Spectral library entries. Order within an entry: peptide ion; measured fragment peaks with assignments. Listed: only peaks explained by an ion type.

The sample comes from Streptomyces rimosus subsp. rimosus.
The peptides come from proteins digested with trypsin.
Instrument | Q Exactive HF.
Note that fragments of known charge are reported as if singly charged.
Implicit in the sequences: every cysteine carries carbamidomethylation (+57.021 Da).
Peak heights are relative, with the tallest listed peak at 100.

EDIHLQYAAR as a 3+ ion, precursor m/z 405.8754
mz 86.097 intens 100 imm. L/I
mz 88.040 intens 6 imm. D
mz 101.072 intens 16 imm. Q
mz 102.056 intens 15 a1
mz 110.072 intens 75 imm. H
mz 112.088 intens 7 imm. R-NH3
mz 115.087 intens 5 internal-AA-CO
mz 136.076 intens 84 imm. Y
mz 143.082 intens 4 internal-AA
mz 158.093 intens 13 y1-NH3
mz 175.119 intens 49 y1
mz 207.114 intens 3 internal-YA-CO
mz 223.156 intens 11 internal-IH-CO
mz 227.066 intens 6 b2-H2O
mz 229.130 intens 11 y2-NH3
mz 235.106 intens 4 internal-YA
mz 246.157 intens 39 y2
mz 251.151 intens 24 internal-IH
mz 300.166 intens 6 y3-NH3
mz 317.194 intens 63 y3
mz 364.234 intens 4 internal-IHL
mz 366.179 intens 5 internal-DIH
mz 379.209 intens 5 internal-HLQ
mz 477.210 intens 60 b4-H2O
mz 480.258 intens 45 y4
mz 590.291 intens 45 b5-H2O
mz 718.352 intens 16 b6-H2O
mz 721.401 intens 19 y6
mz 841.433 intens 9 y7-NH3
mz 858.460 intens 16 y7
ID confidence: firm

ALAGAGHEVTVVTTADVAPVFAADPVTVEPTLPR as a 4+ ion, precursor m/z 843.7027
mz 268.167 intens 13 internal-VAP
mz 272.173 intens 10 y2
mz 286.139 intens 11 internal-ADV
mz 344.198 intens 15 internal-PVF
mz 389.170 intens 12 internal-TTAD
mz 405.176 intens 8 internal-FAAD
mz 415.235 intens 13 internal-APVF
mz 553.301 intens 21 b12(2+)
mz 583.359 intens 52 y5
mz 707.357 intens 14 b8
mz 712.396 intens 37 y6
mz 806.424 intens 11 b9
mz 811.470 intens 22 y7
mz 889.457 intens 18 b10-H2O
mz 907.466 intens 27 b10
mz 912.516 intens 53 y8
mz 988.523 intens 10 b11-H2O
mz 988.532 intens 13 y19-H2O(2+)
mz 1006.534 intens 45 b11
mz 1011.575 intens 9 y9
mz 1105.600 intens 53 b12
mz 1108.641 intens 100 y10
mz 1188.639 intens 10 b13-H2O
mz 1223.672 intens 23 y11
mz 1294.704 intens 9 y12
mz 1365.731 intens 12 y13
mz 1493.761 intens 16 b16
mz 1663.866 intens 10 b18
mz 1708.922 intens 11 y16
ID confidence: firm

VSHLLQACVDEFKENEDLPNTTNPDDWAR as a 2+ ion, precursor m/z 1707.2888
mz 324.167 intens 5 b3
mz 432.237 intens 16 y3
mz 437.252 intens 6 b4
mz 547.264 intens 9 y4
mz 550.336 intens 5 b5
mz 678.395 intens 5 b6
mz 749.433 intens 6 b7
mz 759.343 intens 10 y6
mz 873.388 intens 4 y7
mz 909.460 intens 3 b8
mz 974.437 intens 2 y8
mz 1008.532 intens 3 b9
mz 1075.485 intens 3 y9
mz 1123.558 intens 8 b10
mz 1189.534 intens 1 y10
mz 1252.600 intens 5 b11
mz 1286.579 intens 23 y11
mz 1381.645 intens 2 b12-H2O
mz 1399.664 intens 28 b12
mz 1514.692 intens 4 y13
mz 1527.762 intens 3 b13
mz 1638.802 intens 1 b14-H2O
mz 1757.786 intens 2 y15
mz 1886.815 intens 5 y16
mz 1899.890 intens 3 b16
mz 1996.899 intens 2 b17-H2O
mz 2014.939 intens 5 b17
mz 2128.023 intens 3 b18
mz 2162.001 intens 3 y18
mz 2273.010 intens 1 y19-H2O
mz 2291.027 intens 6 y19
mz 2505.096 intens 2 y21
mz 2665.130 intens 5 y22
mz 2847.195 intens 3 y24-NH3
mz 2864.225 intens 2 y24
mz 2977.329 intens 3 y25
mz 3090.416 intens 3 y26
mz 3314.542 intens 1 y28
mz 3413.576 intens 100 parent
ID confidence: firm

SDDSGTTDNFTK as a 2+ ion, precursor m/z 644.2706
mz 120.081 intens 4 imm. F
mz 129.103 intens 14 y1-H2O
mz 130.087 intens 9 y1-NH3
mz 131.082 intens 12 internal-GT-CO
mz 145.061 intens 3 internal-SG
mz 147.113 intens 19 y1
mz 159.076 intens 4 internal-GT
mz 175.072 intens 65 a2
mz 185.056 intens 9 b2-H2O
mz 203.067 intens 100 b2
mz 228.098 intens 4 internal-SGT-H2O
mz 230.150 intens 5 y2-H2O
mz 231.062 intens 10 internal-DD
mz 246.108 intens 8 internal-SGT
mz 248.161 intens 21 y2
mz 300.083 intens 12 b3-H2O
mz 318.094 intens 50 b3
mz 331.126 intens 3 internal-TDN
mz 387.115 intens 6 b4-H2O
mz 395.231 intens 16 y3
mz 405.126 intens 7 b4
mz 433.205 intens 3 y8-H2O(2+)
mz 476.723 intens 5 y9-H2O(2+)
mz 478.196 intens 4 internal-TDNF
mz 492.250 intens 4 y4-NH3
mz 509.273 intens 26 y4
mz 534.234 intens 4 y10-H2O(2+)
mz 624.300 intens 21 y5
mz 725.348 intens 44 y6
mz 808.384 intens 3 y7-H2O
mz 826.395 intens 26 y7
mz 865.403 intens 19 y8-H2O
mz 883.417 intens 65 y8
mz 952.436 intens 12 y9-H2O
mz 970.449 intens 41 y9
mz 1085.477 intens 32 y10
mz 1200.500 intens 3 y11
ID confidence: firm